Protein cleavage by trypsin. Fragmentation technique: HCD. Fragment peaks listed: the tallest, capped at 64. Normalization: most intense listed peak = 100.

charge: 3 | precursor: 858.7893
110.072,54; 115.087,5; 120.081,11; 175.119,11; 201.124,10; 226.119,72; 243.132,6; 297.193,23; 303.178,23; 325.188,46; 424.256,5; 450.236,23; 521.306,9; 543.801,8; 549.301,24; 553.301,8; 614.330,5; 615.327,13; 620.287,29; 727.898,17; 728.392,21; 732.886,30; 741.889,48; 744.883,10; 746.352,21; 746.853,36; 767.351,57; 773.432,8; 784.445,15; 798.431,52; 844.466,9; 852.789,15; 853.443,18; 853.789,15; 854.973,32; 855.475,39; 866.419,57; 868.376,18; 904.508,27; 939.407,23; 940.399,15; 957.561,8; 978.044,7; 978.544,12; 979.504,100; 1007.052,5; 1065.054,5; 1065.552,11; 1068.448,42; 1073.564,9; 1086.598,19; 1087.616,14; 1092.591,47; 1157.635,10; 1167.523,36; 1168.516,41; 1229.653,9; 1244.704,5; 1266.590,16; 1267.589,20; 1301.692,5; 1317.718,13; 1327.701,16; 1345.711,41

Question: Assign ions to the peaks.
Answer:
mz,ion
175.12,y1 +R
303.18,y2 +Q
620.29,y5 +GME
767.35,y6 +F
866.42,y7 +V
979.50,y8 +L
1092.59,y9 +L
1229.65,y10 +H
615.33,y10++
744.88,y13++ +AST
773.43,b7
844.47,b8 +A
957.56,b9 +L
1086.60,b10 +E
543.80,b10++
1157.64,b11 +A
1345.71,b13 +ST
741.89,b14++ +H
798.43,b15++ +L
854.97,b16++ +L
904.51,b17++ +V
978.04,b18++ +F
1327.70,b13-H2O
732.89,b14-H2O++
201.12,a2
1317.72,a13
852.79,p-H2O+++
243.13,int. LE
110.07,imm(H)
120.08,imm(F)
855.48,b16++ M+1
978.54,b18++ M+1

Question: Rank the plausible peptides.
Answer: EVAGRFLALEASTHLLVFGMEQR - very strong

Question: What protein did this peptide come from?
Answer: Left-right determination factor 1 (LEFTY1, O75610), residues 84 to 106.

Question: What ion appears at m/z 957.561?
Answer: m/z 957.561: b9, the first 9 residues (EVAGRFLAL), charge 1+.

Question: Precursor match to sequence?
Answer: theoretical_mz=858.7881; error=+1.4 ppm.

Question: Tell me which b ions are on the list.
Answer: b7, b8, b9, b10, b11, b13, b14, b15, b16, b17 and b18.